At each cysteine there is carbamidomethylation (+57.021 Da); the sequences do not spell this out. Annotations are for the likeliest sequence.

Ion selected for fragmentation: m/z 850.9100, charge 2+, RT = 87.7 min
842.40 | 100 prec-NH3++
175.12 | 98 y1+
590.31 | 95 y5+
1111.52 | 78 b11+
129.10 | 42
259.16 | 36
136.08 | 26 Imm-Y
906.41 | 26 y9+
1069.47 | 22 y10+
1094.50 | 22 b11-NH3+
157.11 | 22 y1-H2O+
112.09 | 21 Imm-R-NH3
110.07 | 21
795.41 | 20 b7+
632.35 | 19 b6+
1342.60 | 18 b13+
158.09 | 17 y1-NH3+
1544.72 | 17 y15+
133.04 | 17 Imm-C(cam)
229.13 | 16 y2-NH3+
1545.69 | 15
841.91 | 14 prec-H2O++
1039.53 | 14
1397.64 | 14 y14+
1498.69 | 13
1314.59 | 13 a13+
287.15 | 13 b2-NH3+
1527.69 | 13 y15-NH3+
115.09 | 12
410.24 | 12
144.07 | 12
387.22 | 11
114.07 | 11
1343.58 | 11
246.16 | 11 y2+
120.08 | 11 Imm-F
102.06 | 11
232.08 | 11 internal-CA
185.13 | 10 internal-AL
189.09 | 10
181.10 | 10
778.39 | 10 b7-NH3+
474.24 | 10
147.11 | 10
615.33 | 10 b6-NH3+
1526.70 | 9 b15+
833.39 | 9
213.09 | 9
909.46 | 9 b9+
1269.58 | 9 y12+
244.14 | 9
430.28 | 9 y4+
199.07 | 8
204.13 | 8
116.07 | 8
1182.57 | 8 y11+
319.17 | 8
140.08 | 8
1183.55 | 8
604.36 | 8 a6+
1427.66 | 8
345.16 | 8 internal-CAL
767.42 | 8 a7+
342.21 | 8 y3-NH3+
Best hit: RFGASLYGGSDCALAR
Conf.: secure, 99%
Could also be: none
Mods: only the fixed ones
Precursor neutral mass: 1699.805 Da

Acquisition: Organism: Homo sapiens. Conditions of this sample: material: peripheral blood mononuclear cells; treatment: untreated control; extract: cytoplasmic proteins; method: LC-MS/MS, Q Exactive. Protease used: trypsin. The spectra were recorded with HCD fragmentation.